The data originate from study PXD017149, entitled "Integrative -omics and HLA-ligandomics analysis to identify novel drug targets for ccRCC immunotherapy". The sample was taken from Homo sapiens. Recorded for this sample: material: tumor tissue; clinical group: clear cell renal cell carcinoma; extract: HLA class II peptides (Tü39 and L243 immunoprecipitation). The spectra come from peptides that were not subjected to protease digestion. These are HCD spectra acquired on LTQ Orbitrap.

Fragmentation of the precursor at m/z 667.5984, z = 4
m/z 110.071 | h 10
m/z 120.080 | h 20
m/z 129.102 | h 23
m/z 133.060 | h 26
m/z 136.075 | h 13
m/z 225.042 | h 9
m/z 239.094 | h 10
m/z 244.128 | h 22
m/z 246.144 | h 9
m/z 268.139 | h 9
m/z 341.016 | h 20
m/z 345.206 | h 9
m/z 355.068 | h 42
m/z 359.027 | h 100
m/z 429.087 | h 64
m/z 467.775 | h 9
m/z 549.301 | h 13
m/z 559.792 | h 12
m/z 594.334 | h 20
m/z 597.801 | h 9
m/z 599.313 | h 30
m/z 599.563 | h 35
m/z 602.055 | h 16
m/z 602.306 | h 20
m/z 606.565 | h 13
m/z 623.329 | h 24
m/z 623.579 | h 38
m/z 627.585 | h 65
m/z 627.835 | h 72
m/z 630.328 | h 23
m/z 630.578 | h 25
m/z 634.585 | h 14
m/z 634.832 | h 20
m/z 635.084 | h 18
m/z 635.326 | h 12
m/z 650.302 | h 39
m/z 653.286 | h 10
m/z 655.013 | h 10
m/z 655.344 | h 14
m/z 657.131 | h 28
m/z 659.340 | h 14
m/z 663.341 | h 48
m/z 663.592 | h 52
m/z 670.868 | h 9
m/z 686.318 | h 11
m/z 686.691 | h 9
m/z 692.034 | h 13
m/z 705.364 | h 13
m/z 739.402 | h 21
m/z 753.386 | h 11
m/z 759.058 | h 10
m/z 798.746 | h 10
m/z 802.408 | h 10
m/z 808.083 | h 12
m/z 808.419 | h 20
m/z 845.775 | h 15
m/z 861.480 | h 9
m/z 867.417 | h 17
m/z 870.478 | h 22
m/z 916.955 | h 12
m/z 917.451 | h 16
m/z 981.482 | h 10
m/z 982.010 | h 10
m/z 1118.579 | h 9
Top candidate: (pyro)-QRTPKIQVYSRHPAENGKSNFLN, very high, 99%
Mods: cyclisation to pyroglutamate on the N-terminus
Elemental formula: C117H183N37O35
Calculated mass: 2666.3677 Da
Precursor mass error: -1.2 ppm
Protein match: Beta-2-microglobulin (B2M, P61769)
Residues: 22-44
Species: Homo sapiens
Observed mass: 2666.364 Da
Marked peaks: 110.071 Imm-H | 120.080 Imm-F | 133.060 y1 | 136.075 Imm-Y | 246.144 y2 | 268.139 b2 | 345.206 b6-H2O++ | 467.775 b8++ | 549.301 b9++ | 594.334 b5 | 630.328 b16+++ | 663.341 p-NH3++++ | 663.592 p-NH3++++ iso1 | 670.868 b11++ | 692.034 b18+++ | 739.402 b12++ | 759.058 b20+++ | 808.083 b21+++ | 808.419 b21+++ iso1 | 845.775 b22+++ | 867.417 y15++ | 916.955 y16++ | 917.451 y16++ iso1